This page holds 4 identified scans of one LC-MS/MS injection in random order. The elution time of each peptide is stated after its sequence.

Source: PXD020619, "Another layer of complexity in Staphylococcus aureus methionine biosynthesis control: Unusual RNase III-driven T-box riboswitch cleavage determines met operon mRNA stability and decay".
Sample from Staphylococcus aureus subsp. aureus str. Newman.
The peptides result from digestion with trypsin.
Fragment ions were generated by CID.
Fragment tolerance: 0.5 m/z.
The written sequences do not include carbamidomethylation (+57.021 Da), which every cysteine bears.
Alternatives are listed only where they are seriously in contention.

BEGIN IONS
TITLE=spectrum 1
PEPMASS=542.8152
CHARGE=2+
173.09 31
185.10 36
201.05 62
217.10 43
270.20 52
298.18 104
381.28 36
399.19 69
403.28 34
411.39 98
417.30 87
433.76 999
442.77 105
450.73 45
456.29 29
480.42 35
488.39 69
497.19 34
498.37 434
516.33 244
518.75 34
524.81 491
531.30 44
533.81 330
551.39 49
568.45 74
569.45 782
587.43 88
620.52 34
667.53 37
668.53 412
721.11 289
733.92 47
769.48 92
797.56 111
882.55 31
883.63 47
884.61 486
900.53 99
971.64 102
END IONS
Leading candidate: LSSEVASILR(+10), confident, 99%
Explained peaks: a2 at 173.09, y1 at 185.10, b2 at 201.05, b3-H2O at 270.20, y2 at 298.18, y3 at 411.39, b4 at 417.30, y8++ at 442.77, y4-H2O at 480.42, a5 at 488.39, y4 at 498.37, b5 at 516.33, precursor-H2O++ at 533.81, y5-H2O at 551.39, y5 at 569.45, b6 at 587.43, y6 at 668.53, b8-H2O at 769.48, y7 at 797.56, b9-H2O at 882.55, y8 at 884.61, b9 at 900.53, y9 at 971.64
Retention time: 74.3 min

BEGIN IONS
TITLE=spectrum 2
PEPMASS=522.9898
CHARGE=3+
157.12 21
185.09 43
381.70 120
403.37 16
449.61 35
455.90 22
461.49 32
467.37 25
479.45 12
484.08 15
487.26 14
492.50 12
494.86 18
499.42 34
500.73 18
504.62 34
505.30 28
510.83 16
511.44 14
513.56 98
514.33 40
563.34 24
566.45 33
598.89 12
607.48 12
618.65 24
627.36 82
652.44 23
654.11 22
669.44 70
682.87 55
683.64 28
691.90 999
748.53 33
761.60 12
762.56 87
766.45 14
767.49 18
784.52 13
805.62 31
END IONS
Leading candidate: ALEQNLK(+8)PVVVVNK(+8), confident, 99%
Explained peaks: a2 at 157.12, b2 at 185.09, y7++ at 381.70, y4 at 467.37, y10++ at 563.34, y5 at 566.45, y11++ at 627.36, b6-NH3 at 652.44, b6 at 669.44, y12++ at 691.90, y13++ at 748.53, y7 at 762.56, b7 at 805.62
Retention time: 57.9 min

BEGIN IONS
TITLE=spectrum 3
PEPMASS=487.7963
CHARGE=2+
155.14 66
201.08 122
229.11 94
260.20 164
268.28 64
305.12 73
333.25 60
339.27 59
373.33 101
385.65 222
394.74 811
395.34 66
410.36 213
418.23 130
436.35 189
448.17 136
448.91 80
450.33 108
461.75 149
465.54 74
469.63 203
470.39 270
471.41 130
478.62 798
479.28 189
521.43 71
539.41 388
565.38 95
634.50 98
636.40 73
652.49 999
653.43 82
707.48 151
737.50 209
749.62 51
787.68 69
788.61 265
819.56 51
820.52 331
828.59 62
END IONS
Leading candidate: GEK(+8)LEAAIK(+8), confident, 99%
Explained peaks: y1 at 155.14, y2 at 268.28, b3-H2O at 305.12, y3 at 339.27, y7++ at 394.74, y4 at 410.36, b4-H2O at 418.23, b4 at 436.35, y8-H2O++ at 450.33, precursor-H2O++ at 478.62, y5-H2O at 521.43, y5 at 539.41, b5 at 565.38, y6-H2O at 634.50, b6 at 636.40, y6 at 652.49, y6 isotope at 653.43, b7 at 707.48, y7 at 788.61, b8 at 820.52
Retention time: 27.7 min

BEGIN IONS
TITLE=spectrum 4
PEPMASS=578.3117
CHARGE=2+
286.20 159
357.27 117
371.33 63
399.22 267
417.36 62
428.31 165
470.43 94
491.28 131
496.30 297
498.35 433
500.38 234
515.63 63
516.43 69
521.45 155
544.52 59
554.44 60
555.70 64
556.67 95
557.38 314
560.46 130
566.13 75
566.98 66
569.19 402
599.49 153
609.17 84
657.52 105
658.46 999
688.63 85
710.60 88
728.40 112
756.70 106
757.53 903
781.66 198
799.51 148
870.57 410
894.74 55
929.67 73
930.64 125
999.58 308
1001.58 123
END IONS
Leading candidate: GVEIVTEAMAK(+8), confident, 99%
Explained peaks: b3 at 286.20, y3 at 357.27, a4 at 371.33, b4 at 399.22, y4 at 428.31, b5 at 498.35, y9++ at 500.38, y5 at 557.38, precursor-H2O++ at 569.19, b6 at 599.49, y6 at 658.46, b7 at 728.40, y7 at 757.53, b8 at 799.51, y8 at 870.57, b9 at 930.64, y9 at 999.58, b10 at 1001.58
Retention time: 75.8 min